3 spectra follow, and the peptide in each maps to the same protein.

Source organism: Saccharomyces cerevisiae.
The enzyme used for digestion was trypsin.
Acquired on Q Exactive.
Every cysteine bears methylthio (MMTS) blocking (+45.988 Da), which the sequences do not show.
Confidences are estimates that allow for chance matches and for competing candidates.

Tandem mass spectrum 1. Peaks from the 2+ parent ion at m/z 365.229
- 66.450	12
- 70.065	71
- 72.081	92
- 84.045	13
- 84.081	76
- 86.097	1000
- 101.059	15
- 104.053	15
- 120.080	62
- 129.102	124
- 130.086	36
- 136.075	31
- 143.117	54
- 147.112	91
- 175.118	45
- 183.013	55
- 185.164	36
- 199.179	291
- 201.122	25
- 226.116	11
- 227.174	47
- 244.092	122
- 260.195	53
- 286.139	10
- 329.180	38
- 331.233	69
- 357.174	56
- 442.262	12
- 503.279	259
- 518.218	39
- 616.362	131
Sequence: LLGDALK [99%]
What each peak is: 86.097: Imm-L/I, 199.179: a(2), 503.279: y(5), 616.362: y(6), 129.102: y(1)-H2O, 244.092: int. GDA, 147.112: y(1), 84.081: Imm-K-NH3, 331.233: y(3), 357.174: int. LGDA, 260.195: y(2), 227.174: b(2), 130.086: y(1)-NH3, 286.139: int. LGD

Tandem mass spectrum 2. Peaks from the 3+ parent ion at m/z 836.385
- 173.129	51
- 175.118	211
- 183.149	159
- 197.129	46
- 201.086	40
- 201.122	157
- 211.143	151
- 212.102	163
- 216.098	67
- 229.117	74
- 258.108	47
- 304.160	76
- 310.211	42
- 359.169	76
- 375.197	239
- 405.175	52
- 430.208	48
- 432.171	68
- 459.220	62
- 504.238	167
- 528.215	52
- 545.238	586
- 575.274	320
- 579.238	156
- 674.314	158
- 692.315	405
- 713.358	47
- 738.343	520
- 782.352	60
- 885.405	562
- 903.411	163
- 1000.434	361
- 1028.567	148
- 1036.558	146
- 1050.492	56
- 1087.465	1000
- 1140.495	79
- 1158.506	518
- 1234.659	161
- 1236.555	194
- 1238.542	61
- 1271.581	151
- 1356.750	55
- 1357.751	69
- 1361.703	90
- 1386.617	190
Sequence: ISSQEFPNFADLASDFYAEAER [99%]
What each peak is: 1087.465: y(9), 885.405: y(7), 738.343: y(6), 1158.506: y(10), 692.315: b(6), 1000.434: y(8), 575.274: y(5), 375.197: y(3), 175.118: y(1), 1236.555: b(11), 1386.617: y(12), 504.238: y(4), 903.411: b(8), 212.102: int. PN, 674.314: b(6)-H2O, 201.122: b(2), 1271.581: y(11), 1140.495: y(10)-H2O, 359.169: int. FPN, 304.160: y(2), 229.117: int. DL, 432.171: int. SSQE, 216.098: int. SQ, 1050.492: b(9), 405.175: int. QEF, 173.129: a(2), 430.208: int. PNFA, 258.108: int. QE, 201.086: int. AE

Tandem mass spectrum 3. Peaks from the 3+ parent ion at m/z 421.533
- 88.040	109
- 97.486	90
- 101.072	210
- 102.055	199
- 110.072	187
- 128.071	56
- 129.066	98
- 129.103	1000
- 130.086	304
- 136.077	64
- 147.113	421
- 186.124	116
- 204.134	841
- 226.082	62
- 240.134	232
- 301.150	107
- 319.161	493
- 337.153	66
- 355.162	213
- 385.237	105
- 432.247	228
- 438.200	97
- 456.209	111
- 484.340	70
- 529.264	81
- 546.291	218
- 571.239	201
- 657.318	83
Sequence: EKDTDQNLDGK [99%]
What each peak is: 129.103: y(1)-H2O, 204.134: y(2), 319.161: y(3), 147.113: y(1), 130.086: y(1)-NH3, 240.134: b(2)-H2O, 432.247: y(4), 546.291: y(5), 355.162: b(3)-H2O, 101.072: Imm-Q, 571.239: b(5)-H2O, 102.055: a(1), 186.124: y(2)-H2O, 456.209: b(4)-H2O, 88.040: Imm-D, 301.150: y(3)-H2O, 657.318: y(6)-NH3, 529.264: y(5)-NH3

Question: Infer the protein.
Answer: Midasin (MDN1, Q12019).